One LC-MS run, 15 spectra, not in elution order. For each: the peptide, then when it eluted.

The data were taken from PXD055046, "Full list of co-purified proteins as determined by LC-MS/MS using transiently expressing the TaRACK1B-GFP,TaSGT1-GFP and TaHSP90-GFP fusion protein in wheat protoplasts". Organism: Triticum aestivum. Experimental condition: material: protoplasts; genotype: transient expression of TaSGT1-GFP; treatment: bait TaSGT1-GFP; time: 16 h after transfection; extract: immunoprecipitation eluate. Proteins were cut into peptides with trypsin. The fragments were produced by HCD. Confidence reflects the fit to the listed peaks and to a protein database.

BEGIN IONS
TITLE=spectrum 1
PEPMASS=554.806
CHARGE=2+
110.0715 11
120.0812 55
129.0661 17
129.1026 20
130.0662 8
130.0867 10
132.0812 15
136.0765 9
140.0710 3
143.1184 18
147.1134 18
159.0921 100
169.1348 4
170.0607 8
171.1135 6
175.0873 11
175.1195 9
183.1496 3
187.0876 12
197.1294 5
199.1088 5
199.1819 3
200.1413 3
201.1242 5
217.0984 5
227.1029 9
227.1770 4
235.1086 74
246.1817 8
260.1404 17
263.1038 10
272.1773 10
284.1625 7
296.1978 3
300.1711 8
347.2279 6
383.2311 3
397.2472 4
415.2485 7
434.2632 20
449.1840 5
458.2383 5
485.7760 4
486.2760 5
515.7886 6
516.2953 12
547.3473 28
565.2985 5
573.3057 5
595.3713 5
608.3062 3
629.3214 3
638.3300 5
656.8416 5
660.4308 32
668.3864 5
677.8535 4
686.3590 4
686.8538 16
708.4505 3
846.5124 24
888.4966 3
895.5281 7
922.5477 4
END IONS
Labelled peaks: 147.1134 is y(1) +K, 246.1817 is y(2) +V, 347.2279 is y(3) +T, 434.2632 is y(4) +S, 547.3473 is y(5) +L, 660.4308 is y(6) +L, 846.5124 is y(7) +W, 263.1038 is b(2) +DF, 449.1840 is b(3) +W, 129.1026 is y(1)-H2O, 130.0867 is y(1)-NH3, 415.2485 is y(7)-NH3 2+, 235.1086 is a(2), 199.1819 is internal LL-CO, 201.1242 is internal LS, 227.1770 is internal LL, 272.1773 is internal WL-CO, 300.1711 is internal WL, 120.0812 is F immonium, 159.0921 is W immonium
Best hit: DFWLLSTVK (confidence 99%)
Elution time: 64.3 minutes

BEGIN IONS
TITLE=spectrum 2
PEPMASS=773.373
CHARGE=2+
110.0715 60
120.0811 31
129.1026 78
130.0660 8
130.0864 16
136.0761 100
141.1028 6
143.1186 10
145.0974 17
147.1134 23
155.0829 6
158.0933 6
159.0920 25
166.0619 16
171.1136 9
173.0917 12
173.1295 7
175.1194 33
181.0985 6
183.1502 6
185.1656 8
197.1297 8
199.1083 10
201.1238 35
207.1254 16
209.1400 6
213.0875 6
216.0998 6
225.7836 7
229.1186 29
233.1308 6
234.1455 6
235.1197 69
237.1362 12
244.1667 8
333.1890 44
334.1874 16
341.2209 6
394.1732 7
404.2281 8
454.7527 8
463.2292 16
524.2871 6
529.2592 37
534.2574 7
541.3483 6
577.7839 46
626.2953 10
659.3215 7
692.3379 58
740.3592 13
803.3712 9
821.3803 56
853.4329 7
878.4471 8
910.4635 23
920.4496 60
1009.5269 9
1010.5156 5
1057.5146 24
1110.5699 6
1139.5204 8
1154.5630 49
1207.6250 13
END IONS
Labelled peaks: 175.1194 is y(1) +R, 333.1890 is y(3) +TG, 692.3379 is y(6) +PFD, 821.3803 is y(7) +E, 920.4496 is y(8) +V, 1057.5146 is y(9) +H, 529.2592 is y(9) 2+, 1154.5630 is y(10) +P, 577.7839 is y(10) 2+, 659.3215 is y(11) 2+ +Y, 229.1186 is b(2) +DL, 626.2953 is b(5) +YPH, 158.0933 is y(1)-NH3, 803.3712 is y(7)-H2O, 201.1238 is a(2), 207.1254 is internal PH-CO, 209.1400 is internal HV-CO, 235.1197 is internal PH, 237.1362 is internal HV, 334.1874 is internal PHV, 463.2292 is internal PHVE, 110.0715 is H immonium, 120.0811 is F immonium, 136.0761 is Y immonium
Best hit: DLYPHVEPFDTGR (confidence 99%)
Elution time: 44.9 minutes

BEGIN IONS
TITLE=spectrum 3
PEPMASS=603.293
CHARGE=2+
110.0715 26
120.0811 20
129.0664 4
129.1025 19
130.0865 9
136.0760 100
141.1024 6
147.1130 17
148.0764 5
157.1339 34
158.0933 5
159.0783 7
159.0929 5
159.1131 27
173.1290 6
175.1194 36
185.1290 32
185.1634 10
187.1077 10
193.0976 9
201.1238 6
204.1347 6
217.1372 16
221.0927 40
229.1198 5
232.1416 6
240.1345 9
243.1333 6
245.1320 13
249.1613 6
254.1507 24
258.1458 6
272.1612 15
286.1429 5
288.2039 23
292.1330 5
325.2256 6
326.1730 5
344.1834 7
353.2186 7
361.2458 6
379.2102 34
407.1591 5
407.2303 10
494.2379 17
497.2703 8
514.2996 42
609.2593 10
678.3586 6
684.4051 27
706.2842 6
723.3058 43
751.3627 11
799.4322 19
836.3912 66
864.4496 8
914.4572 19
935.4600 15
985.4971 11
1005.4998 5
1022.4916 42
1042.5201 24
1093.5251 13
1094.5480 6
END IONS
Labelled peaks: 175.1194 is y(1) +R, 288.2039 is y(2) +L, 514.2996 is y(4) +PE, 684.4051 is y(6) +GL, 799.4322 is y(7) +D, 914.4572 is y(8) +D, 985.4971 is y(9) +A, 1042.5201 is y(10) +G, 221.0927 is b(2) +YG, 292.1330 is b(3) +A, 407.1591 is b(4) +D, 158.0933 is y(1)-NH3, 497.2703 is y(4)-NH3, 193.0976 is a(2), 286.1429 is internal DGL, 136.0760 is Y immonium
Best hit: YGADDGLPELR (confidence 99%)
Elution time: 39.2 minutes

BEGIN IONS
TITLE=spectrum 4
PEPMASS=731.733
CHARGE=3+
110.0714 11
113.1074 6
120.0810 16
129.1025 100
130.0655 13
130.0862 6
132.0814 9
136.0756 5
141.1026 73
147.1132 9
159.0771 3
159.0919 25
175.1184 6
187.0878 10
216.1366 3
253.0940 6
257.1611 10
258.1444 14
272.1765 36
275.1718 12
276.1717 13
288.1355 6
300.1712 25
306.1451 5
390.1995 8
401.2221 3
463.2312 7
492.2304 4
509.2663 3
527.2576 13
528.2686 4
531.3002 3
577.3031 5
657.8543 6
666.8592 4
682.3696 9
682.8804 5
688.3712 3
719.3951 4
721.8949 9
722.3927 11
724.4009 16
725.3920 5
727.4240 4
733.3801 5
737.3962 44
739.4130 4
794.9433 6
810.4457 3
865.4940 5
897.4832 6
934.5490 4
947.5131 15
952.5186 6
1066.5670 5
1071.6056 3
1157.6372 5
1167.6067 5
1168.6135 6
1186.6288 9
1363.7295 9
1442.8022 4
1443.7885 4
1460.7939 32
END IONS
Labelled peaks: 147.1132 is y(1) +K, 275.1718 is y(2) +Q, 390.1995 is y(3) +D, 527.2576 is y(4) +H, 737.3962 is y(6) +PI, 865.4940 is y(7) +K, 952.5186 is y(8) +S, 1066.5670 is y(9) +N, 1167.6067 is y(10) +T, 1363.7295 is y(12) +PV, 682.3696 is y(12) 2+, 1460.7939 is y(13) +P, 794.9433 is y(14) 2+ +K, 947.5131 is y(17) 2+ +TGF, 300.1712 is b(2) +IW, 401.2221 is b(3) +T, 129.1025 is y(1)-H2O, 130.0862 is y(1)-NH3, 257.1611 is y(2)-H2O, 258.1444 is y(2)-NH3, 187.0878 is y(3)-NH3 2+, 721.8949 is y(13)-H2O 2+, 722.3927 is y(13)-NH3 2+, 272.1765 is a(2), 159.0771 is internal TG, 216.1366 is internal SK, 253.0940 is internal HD, 276.1717 is internal FK, 288.1355 is internal WT, 306.1451 is internal TGF, 463.2312 is internal PIHD, 110.0714 is H immonium, 120.0810 is F immonium, 159.0919 is W immonium, 1168.6135 is y(10) M+1
Best hit: IWTGFKPPVTNSKPIHDQK (confidence 99%)
Elution time: 27.3 minutes

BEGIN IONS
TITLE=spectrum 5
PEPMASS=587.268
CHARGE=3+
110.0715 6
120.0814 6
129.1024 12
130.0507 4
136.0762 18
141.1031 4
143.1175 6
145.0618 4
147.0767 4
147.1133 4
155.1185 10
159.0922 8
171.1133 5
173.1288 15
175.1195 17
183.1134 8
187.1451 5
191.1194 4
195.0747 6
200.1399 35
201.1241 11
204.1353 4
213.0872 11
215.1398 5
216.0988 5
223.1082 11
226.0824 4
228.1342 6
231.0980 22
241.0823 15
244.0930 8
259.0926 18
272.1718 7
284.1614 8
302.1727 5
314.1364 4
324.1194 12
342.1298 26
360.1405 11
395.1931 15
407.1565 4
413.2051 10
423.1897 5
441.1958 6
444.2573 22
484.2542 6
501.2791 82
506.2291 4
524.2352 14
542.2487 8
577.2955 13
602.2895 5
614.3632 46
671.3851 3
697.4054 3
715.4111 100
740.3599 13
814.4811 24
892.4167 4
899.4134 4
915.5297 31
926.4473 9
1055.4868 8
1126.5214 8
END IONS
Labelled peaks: 175.1195 is y(1) +R, 577.2955 is y(5), 740.3599 is y(6) +Y, 926.4473 is y(7) +W, 1055.4868 is y(8) +E, 1126.5214 is y(9) +A, 228.1342 is b(2) +NI, 200.1399 is a(2), 110.0715 is H immonium, 136.0762 is Y immonium, 159.0922 is W immonium
Best hit: NINEYAEWYGHAHR (confidence 99%)
Probably co-isolated: EETVTLGPATR/2 at m/z 587.31, with 259.0926 is b(2), 360.1405 is b(3), 444.2573 is y(4), 501.2791 is y(5), 614.3632 is y(6), 715.4111 is y(7), 814.4811 is y(8), 915.5297 is y(9)
Elution time: 27.7 minutes

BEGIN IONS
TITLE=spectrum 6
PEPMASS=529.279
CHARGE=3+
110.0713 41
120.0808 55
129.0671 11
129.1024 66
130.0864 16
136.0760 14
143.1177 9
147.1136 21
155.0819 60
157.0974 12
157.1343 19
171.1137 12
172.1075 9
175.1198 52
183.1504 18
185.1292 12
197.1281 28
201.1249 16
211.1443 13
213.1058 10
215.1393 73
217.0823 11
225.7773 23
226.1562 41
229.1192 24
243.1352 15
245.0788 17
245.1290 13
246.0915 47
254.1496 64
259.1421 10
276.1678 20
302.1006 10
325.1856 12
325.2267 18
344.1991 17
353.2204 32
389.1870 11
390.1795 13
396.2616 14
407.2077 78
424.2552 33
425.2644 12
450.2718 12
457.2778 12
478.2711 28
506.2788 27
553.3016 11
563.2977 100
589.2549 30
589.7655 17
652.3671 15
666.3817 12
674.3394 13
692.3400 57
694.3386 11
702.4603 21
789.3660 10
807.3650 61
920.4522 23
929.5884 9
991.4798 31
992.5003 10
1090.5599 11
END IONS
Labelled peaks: 175.1198 is y(1) +R, 276.1678 is y(2) +T, 407.2077 is y(3) +M, 506.2788 is y(4) +V, 563.2977 is y(5) +G, 692.3400 is y(6) +E, 807.3650 is y(7) +D, 920.4522 is y(8) +L, 991.4798 is y(9) +A, 1090.5599 is y(10) +V, 243.1352 is b(2) +EL, 666.3817 is b(7), 259.1421 is y(2)-NH3, 390.1795 is y(3)-NH3, 245.1290 is y(4)-NH3 2+, 674.3394 is y(6)-H2O, 789.3660 is y(7)-H2O, 478.2711 is b(5)-H2O, 215.1393 is a(2), 254.1496 is internal PGV, 302.1006 is internal DEG, 353.2204 is internal PGVV, 389.1870 is internal GVMT, 424.2552 is internal PGVVA
Best hit: ELPGVVALDEGVMTR (confidence 99%)
Elution time: 54.9 minutes

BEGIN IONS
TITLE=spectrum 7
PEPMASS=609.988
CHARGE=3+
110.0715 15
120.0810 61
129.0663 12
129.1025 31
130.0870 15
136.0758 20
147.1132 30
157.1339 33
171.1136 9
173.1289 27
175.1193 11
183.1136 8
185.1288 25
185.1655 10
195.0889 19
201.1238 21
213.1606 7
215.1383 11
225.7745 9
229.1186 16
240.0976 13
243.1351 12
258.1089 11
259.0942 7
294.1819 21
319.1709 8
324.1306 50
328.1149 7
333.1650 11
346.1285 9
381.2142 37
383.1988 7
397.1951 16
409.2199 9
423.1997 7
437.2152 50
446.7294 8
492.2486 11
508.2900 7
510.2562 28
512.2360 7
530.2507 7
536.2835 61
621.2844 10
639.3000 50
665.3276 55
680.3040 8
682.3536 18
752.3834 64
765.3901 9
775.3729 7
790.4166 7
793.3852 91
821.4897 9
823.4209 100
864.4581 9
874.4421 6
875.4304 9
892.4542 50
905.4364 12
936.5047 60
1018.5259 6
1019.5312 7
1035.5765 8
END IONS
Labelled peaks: 147.1132 is y(1) +K, 294.1819 is y(2) +F, 381.2142 is y(3) +S, 510.2562 is y(4) +E, 639.3000 is y(5) +E, 752.3834 is y(6) +I, 823.4209 is y(7) +A, 936.5047 is y(8) +L, 1035.5765 is y(9) +V, 195.0889 is b(2) +GH, 324.1306 is b(3) +E, 437.2152 is b(4) +I, 536.2835 is b(5) +V, 665.3276 is b(6) +E, 333.1650 is b(6) 2+, 793.3852 is b(7) +Q, 397.1951 is b(7) 2+, 892.4542 is b(8) +V, 446.7294 is b(8) 2+, 129.1025 is y(1)-H2O, 130.0870 is y(1)-NH3, 492.2486 is y(4)-H2O, 621.2844 is y(5)-H2O, 775.3729 is b(7)-H2O, 874.4421 is b(8)-H2O, 875.4304 is b(8)-NH3, 409.2199 is a(4), 508.2900 is a(5), 765.3901 is a(7), 864.4581 is a(8), 157.1339 is internal LA-CO, 185.1288 is internal LA, 185.1655 is internal IV-CO, 201.1238 is internal VE-CO, 213.1606 is internal IV, 215.1383 is internal EI-CO, 229.1186 is internal VE, 240.0976 is internal EQ-H2O, 243.1351 is internal EI, 258.1089 is internal EQ, 259.0942 is internal EE, 110.0715 is H immonium, 120.0810 is F immonium
Best hit: GHEIVEQVLAIEESFK (confidence 99%)
Elution time: 58.5 minutes

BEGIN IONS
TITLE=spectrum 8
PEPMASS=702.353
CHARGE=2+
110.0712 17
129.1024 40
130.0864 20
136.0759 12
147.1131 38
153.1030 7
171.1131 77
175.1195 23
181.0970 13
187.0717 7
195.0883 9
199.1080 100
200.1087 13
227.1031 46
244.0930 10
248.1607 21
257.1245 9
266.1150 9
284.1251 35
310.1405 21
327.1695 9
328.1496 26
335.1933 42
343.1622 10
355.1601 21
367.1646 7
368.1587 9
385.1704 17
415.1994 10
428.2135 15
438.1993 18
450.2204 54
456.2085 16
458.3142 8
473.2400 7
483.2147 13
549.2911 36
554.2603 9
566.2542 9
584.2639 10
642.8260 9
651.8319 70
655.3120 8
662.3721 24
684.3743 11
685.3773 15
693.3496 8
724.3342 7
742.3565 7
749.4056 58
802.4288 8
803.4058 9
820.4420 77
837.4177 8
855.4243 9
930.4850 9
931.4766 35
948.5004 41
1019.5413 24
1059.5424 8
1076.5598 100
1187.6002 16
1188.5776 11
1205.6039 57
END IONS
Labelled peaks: 147.1131 is y(1) +K, 248.1607 is y(2) +T, 335.1933 is y(3) +S, 450.2204 is y(4) +D, 549.2911 is y(5) +V, 662.3721 is y(6) +L, 749.4056 is y(7) +S, 820.4420 is y(8) +A, 948.5004 is y(9) +Q, 1019.5413 is y(10) +A, 1076.5598 is y(11) +G, 1205.6039 is y(12) +E, 651.8319 is y(13) 2+ +P, 199.1080 is b(2) +TP, 328.1496 is b(3) +E, 385.1704 is b(4) +G, 456.2085 is b(5) +A, 584.2639 is b(6) +Q, 655.3120 is b(7) +A, 855.4243 is b(9) +SL, 129.1024 is y(1)-H2O, 130.0864 is y(1)-NH3, 802.4288 is y(8)-H2O, 930.4850 is y(9)-H2O, 931.4766 is y(9)-NH3, 1059.5424 is y(11)-NH3, 1187.6002 is y(12)-H2O, 1188.5776 is y(12)-NH3, 642.8260 is y(13)-H2O 2+, 181.0970 is b(2)-H2O, 310.1405 is b(3)-H2O, 367.1646 is b(4)-H2O, 438.1993 is b(5)-H2O, 566.2542 is b(6)-H2O, 724.3342 is b(8)-H2O, 837.4177 is b(9)-H2O, 171.1131 is a(2), 428.2135 is a(5), 693.3496 is p-H2O 2+, 187.0717 is internal EG, 227.1031 is internal PE, 257.1245 is internal GAQ, 266.1150 is internal PEG-H2O, 284.1251 is internal PEG, 355.1601 is internal PEGA, 554.2603 is internal PEGAQA
Best hit: TPEGAQASLVDSTK (confidence 99%)
Elution time: 24.4 minutes

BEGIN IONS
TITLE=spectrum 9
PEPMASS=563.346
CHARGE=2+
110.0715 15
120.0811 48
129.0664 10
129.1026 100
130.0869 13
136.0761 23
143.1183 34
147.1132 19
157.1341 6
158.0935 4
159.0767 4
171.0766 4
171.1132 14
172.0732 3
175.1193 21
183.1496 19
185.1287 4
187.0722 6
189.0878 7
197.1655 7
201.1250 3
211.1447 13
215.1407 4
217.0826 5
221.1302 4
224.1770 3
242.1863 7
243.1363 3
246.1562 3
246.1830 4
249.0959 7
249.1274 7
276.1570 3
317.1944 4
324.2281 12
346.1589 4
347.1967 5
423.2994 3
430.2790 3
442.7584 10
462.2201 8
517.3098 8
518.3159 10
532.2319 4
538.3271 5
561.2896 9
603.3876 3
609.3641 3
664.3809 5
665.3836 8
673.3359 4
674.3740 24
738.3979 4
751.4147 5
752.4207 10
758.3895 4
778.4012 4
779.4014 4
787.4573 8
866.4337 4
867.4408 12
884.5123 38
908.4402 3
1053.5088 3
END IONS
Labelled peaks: 147.1132 is y(1) +K, 276.1570 is y(2) +E, 347.1967 is y(3) +A, 462.2201 is y(4) +D, 561.2896 is y(5) +V, 674.3740 is y(6) +L, 787.4573 is y(7) +I, 884.5123 is y(8) +P, 442.7584 is y(8) 2+, 242.1863 is b(2) +KI, 129.1026 is y(1)-H2O, 130.0869 is y(1)-NH3, 224.1770 is b(2)-H2O, 324.2281 is b(6)-NH3 2+, 423.2994 is internal PILV, 538.3271 is internal PILVD, 609.3641 is internal PILVDA
Best hit: KIPILVDAEK (confidence 99%)
Probably co-isolated: AGEDSFSLAAR/2 at m/z 562.27, with 129.0664 is b(2), 175.1193 is y(1), 246.1562 is y(2), 317.1944 is y(3), 430.2790 is y(4), 517.3098 is y(5), 664.3809 is y(6), 751.4147 is y(7), 866.4337 is y(8)
Elution time: 31.1 minutes

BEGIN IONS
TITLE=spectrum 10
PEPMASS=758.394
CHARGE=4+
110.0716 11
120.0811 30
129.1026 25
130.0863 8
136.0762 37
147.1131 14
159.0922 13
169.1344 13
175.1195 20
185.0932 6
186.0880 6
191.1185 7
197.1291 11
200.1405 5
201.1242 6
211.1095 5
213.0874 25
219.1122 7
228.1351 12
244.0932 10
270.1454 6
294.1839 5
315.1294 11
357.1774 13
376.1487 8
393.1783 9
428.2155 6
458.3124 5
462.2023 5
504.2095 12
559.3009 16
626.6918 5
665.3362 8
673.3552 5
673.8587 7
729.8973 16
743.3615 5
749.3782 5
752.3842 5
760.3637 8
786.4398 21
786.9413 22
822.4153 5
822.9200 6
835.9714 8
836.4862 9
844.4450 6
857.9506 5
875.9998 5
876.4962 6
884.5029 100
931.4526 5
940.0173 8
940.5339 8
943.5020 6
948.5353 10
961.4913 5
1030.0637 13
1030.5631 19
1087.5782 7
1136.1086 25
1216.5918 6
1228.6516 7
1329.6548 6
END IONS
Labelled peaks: 175.1195 is y(1) +R, 961.4913 is y(7), 559.3009 is y(8) 2+ +R, 673.3552 is y(10) 2+ +ID, 729.8973 is y(11) 2+ +L, 786.4398 is y(12) 2+ +I, 835.9714 is y(13) 2+ +V, 884.5029 is y(14) 2+ +P, 948.5353 is y(15) 2+ +Q, 1030.0637 is y(16) 2+ +Y, 1087.5782 is y(17) 2+ +D, 1136.1086 is y(18) 2+ +P, 1228.6516 is y(20) 2+ +GQ, 228.1351 is b(2) +IN, 357.1774 is b(3) +E, 428.2155 is b(4) +A, 760.3637 is b(7) +FGQ, 940.0173 is y(15)-NH3 2+, 211.1095 is b(2)-NH3, 200.1405 is a(2), 169.1344 is internal PV-CO, 185.0932 is internal PD-CO, 186.0880 is internal GQ, 191.1185 is internal AF-CO, 197.1291 is internal PV, 213.0874 is internal PD, 219.1122 is internal AF, 244.0932 is internal NE, 315.1294 is internal NEA, 376.1487 is internal PDY, 462.2023 is internal NEAF, 504.2095 is internal QPDY, 110.0716 is H immonium, 120.0811 is F immonium, 136.0762 is Y immonium, 673.8587 is y(10) 2+ M+1, 786.9413 is y(12) 2+ M+1, 1030.5631 is y(16) 2+ M+1
Best hit: INEAFGQPDYQPVILIDRPLHFYER (confidence 99%)
Elution time: 56.5 minutes

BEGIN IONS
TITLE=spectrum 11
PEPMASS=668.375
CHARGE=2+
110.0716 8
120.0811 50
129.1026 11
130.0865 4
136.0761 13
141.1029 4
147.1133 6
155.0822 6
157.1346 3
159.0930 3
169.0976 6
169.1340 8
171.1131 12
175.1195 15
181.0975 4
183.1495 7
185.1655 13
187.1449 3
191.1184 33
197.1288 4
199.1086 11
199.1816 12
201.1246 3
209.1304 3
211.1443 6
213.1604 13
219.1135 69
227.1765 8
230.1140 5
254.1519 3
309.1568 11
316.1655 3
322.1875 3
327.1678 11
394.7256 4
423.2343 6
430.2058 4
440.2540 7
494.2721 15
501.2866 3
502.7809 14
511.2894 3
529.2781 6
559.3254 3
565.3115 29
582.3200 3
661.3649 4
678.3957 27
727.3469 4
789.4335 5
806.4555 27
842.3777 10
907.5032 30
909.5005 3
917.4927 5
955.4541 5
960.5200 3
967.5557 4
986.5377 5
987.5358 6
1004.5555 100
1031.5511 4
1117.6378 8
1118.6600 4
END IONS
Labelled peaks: 175.1195 is y(1) +R, 322.1875 is y(2) +F, 423.2343 is y(3) +T, 494.2721 is y(4) +A, 565.3115 is y(5) +A, 678.3957 is y(6) +L, 806.4555 is y(7) +Q, 907.5032 is y(8) +T, 1004.5555 is y(9) +P, 502.7809 is y(9) 2+, 1117.6378 is y(10) +L, 559.3254 is y(10) 2+, 219.1135 is b(2) +FA, 661.3649 is y(6)-NH3, 789.4335 is y(7)-NH3, 394.7256 is y(7)-H2O 2+, 986.5377 is y(9)-H2O, 987.5358 is y(9)-NH3, 191.1184 is a(2), 171.1131 is internal PT-CO, 181.0975 is internal PT-H2O, 183.1495 is internal LP-CO, 199.1086 is internal PT, 211.1443 is internal LP, 230.1140 is internal TQ, 309.1568 is internal PTQ-H2O, 327.1678 is internal PTQ, 440.2540 is internal LPTQ, 511.2894 is internal PTQLA, 120.0811 is F immonium
Best hit: FALPTQLAATFR (confidence 99%)
Elution time: 57.0 minutes

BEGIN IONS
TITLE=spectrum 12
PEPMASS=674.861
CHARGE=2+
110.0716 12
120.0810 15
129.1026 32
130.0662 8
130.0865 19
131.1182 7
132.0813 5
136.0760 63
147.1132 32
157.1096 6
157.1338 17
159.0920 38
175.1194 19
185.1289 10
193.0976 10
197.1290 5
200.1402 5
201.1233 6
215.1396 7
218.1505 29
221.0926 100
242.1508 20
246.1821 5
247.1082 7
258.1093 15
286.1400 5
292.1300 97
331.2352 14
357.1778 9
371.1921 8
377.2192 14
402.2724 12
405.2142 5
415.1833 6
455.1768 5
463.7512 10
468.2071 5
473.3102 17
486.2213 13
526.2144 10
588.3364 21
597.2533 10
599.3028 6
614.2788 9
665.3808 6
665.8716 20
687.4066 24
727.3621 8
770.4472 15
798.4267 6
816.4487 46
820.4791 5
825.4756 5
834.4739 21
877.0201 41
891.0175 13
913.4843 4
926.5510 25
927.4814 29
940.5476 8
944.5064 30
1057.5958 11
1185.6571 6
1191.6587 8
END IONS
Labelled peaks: 147.1132 is y(1) +K, 218.1505 is y(2) +A, 331.2352 is y(3) +I, 402.2724 is y(4) +A, 473.3102 is y(5) +A, 588.3364 is y(6) +D, 687.4066 is y(7) +V, 816.4487 is y(8) +E, 944.5064 is y(9) +Q, 1057.5958 is y(10) +L, 1185.6571 is y(12) +GA, 221.0926 is b(2) +YG, 292.1300 is b(3) +A, 405.2142 is b(4) +L, 129.1026 is y(1)-H2O, 130.0865 is y(1)-NH3, 200.1402 is y(2)-H2O, 201.1233 is y(2)-NH3, 927.4814 is y(9)-NH3, 463.7512 is y(9)-H2O 2+, 193.0976 is a(2), 377.2192 is a(4), 157.1338 is internal AL-CO, 185.1289 is internal AL, 242.1508 is internal LQ, 258.1093 is internal QE, 286.1400 is internal VDA, 357.1778 is internal QEV, 371.1921 is internal LQE, 415.1833 is internal EVDA, 136.0760 is Y immonium
Best hit: YGALQEVDAAIAK (confidence 99%)
Elution time: 42.2 minutes

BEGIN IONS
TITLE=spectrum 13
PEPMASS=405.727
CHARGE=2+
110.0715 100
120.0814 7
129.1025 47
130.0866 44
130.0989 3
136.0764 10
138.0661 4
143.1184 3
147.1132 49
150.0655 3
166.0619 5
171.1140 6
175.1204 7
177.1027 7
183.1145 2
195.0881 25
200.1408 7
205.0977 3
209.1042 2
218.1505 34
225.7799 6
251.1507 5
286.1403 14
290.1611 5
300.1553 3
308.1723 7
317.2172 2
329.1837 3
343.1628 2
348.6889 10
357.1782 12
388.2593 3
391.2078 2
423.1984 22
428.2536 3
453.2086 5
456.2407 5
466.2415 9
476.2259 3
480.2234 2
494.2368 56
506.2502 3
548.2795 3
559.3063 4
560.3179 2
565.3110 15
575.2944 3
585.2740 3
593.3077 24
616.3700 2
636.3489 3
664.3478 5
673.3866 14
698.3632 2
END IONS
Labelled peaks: 147.1132 is y(1) +K, 218.1505 is y(2) +A, 317.2172 is y(3) +V, 388.2593 is y(4) +A, 616.3700 is y(6) +LD, 673.3866 is y(7) +G, 195.0881 is b(2) +HG, 308.1723 is b(3) +L, 423.1984 is b(4) +D, 494.2368 is b(5) +A, 593.3077 is b(6) +V, 664.3478 is b(7) +A, 129.1025 is y(1)-H2O, 130.0866 is y(1)-NH3, 200.1408 is y(2)-H2O, 290.1611 is b(3)-H2O, 476.2259 is b(5)-H2O, 575.2944 is b(6)-H2O, 466.2415 is a(5), 565.3110 is a(6), 636.3489 is a(7), 143.1184 is internal GL-CO, 171.1140 is internal GL, 286.1403 is internal GLD, 300.1553 is internal LDA, 357.1782 is internal GLDA, 110.0715 is H immonium
Best hit: HGLDAVAK (confidence 99%)
Elution time: 12.9 minutes

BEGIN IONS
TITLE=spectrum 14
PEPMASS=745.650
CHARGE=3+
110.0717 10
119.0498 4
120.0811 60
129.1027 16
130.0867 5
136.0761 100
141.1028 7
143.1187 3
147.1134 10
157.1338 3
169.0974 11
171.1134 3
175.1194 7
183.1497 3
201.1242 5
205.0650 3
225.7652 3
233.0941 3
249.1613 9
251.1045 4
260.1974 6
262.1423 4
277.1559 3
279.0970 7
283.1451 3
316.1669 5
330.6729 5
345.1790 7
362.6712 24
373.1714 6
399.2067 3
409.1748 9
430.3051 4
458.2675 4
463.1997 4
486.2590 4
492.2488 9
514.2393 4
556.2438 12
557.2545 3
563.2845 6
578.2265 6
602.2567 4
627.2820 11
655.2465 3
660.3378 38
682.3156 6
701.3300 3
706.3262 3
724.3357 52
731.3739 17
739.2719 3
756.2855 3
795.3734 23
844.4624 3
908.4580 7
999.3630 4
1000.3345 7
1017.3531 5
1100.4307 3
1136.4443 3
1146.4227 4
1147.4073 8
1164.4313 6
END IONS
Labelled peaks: 147.1134 is y(1) +K, 262.1423 is y(2) +D, 409.1748 is y(3) +M(+15.99), 556.2438 is y(4) +F, 627.2820 is y(5) +A, 724.3357 is y(6) +P, 362.6712 is y(6) 2+, 795.3734 is y(7) +A, 908.4580 is y(8) +I, 279.0970 is b(2) +YD, 756.2855 is b(6), 1017.3531 is b(9) +M(+15.99)GG, 1164.4313 is b(10) +F, 129.1027 is y(1)-H2O, 130.0867 is y(1)-NH3, 345.1790 is y(3)-CH4SO, 492.2488 is y(4)-CH4SO, 563.2845 is y(5)-CH4SO, 660.3378 is y(6)-CH4SO, 706.3262 is y(6)-H2O, 330.6729 is y(6)-CH4SO 2+, 731.3739 is y(7)-CH4SO, 844.4624 is y(8)-CH4SO, 999.3630 is b(9)-H2O, 1000.3345 is b(9)-NH3, 1100.4307 is b(10)-CH4SO, 1146.4227 is b(10)-H2O, 1147.4073 is b(10)-NH3, 251.1045 is a(2), 1136.4443 is a(10), 141.1028 is internal AP-CO, 169.0974 is internal AP, 205.0650 is internal M(+15.99)G, 249.1613 is internal YI-CO, 277.1559 is internal YI, 316.1669 is internal PAF, 463.1997 is internal PAFM(+15.99), 578.2265 is internal PAFM(+15.99)D, 120.0811 is F immonium, 136.0761 is Y immonium
Best hit: YDFDNTM(+15.99)GGFYIAPAFM(+15.99)DK (confidence 99%)
Elution time: 59.8 minutes

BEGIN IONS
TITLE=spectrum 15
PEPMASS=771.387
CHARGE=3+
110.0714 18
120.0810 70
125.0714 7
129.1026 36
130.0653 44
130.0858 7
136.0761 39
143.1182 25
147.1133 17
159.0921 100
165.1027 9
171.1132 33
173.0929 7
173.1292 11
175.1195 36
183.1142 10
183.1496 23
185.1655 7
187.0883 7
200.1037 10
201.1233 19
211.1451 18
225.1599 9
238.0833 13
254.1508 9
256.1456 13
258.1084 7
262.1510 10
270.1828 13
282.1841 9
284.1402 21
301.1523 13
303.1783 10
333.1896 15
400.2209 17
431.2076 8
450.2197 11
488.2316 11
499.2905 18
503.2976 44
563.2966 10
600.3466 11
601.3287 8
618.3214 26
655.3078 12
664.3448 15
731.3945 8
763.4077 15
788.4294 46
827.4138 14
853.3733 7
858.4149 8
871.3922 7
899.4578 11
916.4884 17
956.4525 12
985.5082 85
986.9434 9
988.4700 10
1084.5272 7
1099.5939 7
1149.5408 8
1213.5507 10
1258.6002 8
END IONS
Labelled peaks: 175.1195 is y(1) +R, 303.1783 is y(2) +Q, 450.2197 is y(3) +M(+15.99), 563.2966 is y(4) +L, 664.3448 is y(5) +T, 827.4138 is y(6) +Y, 956.4525 is y(7) +E, 1084.5272 is y(8) +Q, 1213.5507 is y(9) +E, 201.1233 is b(2) +VT, 400.2209 is b(4) +AQ, 499.2905 is b(5) +V, 1099.5939 is b(10), 600.3466 is y(5)-CH4SO, 763.4077 is y(6)-CH4SO, 655.3078 is y(10)-NH3 2+, 183.1142 is b(2)-H2O, 254.1508 is b(3)-H2O, 173.1292 is a(2), 301.1523 is internal TAQ, 431.2076 is internal PWF, 488.2316 is internal PWFG, 120.0810 is F immonium, 136.0761 is Y immonium, 159.0921 is W immonium
Best hit: VTAQVPWFGIEQEYTLM(+15.99)QR (confidence 99%)
Elution time: 62.3 minutes